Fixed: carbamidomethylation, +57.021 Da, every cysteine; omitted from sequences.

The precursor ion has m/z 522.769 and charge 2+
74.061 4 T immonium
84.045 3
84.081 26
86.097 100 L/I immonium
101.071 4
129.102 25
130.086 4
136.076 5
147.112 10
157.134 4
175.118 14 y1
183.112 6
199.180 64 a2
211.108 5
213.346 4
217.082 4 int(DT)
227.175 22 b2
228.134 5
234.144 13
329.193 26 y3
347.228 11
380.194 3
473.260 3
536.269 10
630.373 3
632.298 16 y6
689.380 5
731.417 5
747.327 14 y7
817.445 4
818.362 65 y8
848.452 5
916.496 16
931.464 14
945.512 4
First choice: LLADTSDGPR [near certain, 99%]
Mods: none | Explained intensity: 63% | From protein: 3-dehydroquinate synthase (aroB, A0AAJ5VEB3) | Position in protein: 56-65 | Precursor neutral mass: 1043.523 Da | Order taken from the database: T5-D7, G8-P9

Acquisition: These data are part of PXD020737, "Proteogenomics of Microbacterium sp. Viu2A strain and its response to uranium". Sample species: Microbacterium sp. Sample details: strain: Viu2A. Digestion was done with trypsin. Run on Q Exactive HF.